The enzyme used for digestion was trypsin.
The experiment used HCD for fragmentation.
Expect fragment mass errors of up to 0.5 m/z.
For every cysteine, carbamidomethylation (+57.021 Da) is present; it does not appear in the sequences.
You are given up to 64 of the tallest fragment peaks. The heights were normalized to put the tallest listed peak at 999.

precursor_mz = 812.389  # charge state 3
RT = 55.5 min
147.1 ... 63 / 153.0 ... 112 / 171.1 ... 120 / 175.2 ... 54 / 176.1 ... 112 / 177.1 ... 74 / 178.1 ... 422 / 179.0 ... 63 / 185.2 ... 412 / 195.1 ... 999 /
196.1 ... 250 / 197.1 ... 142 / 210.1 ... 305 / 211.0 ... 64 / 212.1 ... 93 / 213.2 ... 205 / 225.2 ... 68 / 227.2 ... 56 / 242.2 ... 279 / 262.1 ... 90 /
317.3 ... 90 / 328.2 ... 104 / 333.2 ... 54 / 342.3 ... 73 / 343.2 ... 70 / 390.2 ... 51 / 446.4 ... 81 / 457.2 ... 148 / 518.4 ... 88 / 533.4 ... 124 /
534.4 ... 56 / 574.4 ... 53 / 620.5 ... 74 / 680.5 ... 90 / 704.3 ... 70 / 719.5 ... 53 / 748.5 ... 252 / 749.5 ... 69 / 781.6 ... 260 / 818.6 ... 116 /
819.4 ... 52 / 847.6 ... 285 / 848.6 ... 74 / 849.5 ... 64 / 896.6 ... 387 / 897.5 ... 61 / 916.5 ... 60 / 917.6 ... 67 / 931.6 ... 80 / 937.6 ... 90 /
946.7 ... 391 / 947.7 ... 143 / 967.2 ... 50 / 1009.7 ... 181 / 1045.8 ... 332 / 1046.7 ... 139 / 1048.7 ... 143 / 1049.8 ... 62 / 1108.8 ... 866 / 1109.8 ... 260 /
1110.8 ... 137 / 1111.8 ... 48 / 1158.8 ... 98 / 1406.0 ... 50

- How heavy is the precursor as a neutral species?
  The expression (m/z − 1.00728) × 3 evaluates to 2434.145 Da.

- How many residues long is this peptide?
  Length: 21 residues.

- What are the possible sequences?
  LQTCAPDEDSCIVVVTETNRK
How sure: firm

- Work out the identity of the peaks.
  147.1 → y1
225.2 → b2-NH3
242.2 → b2
518.4 → y4
574.4 → b5
748.5 → y6
749.5 → y6 isotope
847.6 → y7
848.6 → y7 isotope
931.6 → y16 2+
946.7 → y8
947.7 → y8 isotope
967.2 → y17 2+
1045.8 → y9
1046.7 → y9 isotope
1158.8 → y10
1406.0 → y12

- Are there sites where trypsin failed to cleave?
  Uncut after R20; total 1.

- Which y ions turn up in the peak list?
  y1, y4, y6, y7, y8, y9, y10, y12, y16 and y17.

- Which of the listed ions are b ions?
  b2 and b5.